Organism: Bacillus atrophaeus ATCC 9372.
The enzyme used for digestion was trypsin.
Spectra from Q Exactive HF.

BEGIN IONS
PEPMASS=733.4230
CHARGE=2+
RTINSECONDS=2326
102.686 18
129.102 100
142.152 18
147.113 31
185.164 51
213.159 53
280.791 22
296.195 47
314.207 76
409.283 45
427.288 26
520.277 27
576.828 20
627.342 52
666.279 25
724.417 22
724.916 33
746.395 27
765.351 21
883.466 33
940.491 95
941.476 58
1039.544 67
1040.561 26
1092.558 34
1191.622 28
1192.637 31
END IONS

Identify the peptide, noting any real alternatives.
LVTIVGHGAEDVKK, probability 0.99

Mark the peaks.
- y1, 147.113
- y7, 746.395
- y8, 883.466
- y9, 940.491
- y10, 1039.544
- y10++, 520.277
- y11++, 576.828
- y12++, 627.342
- b2, 213.159
- b3, 314.207
- b4, 427.288
- b11, 1092.558
- b12, 1191.622
- y1-H2O, 129.102
- b3-H2O, 296.195
- b4-H2O, 409.283
- a2, 185.164
- precursor-H2O++, 724.417
- precursor-NH3++, 724.916

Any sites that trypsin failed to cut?
1, after K13.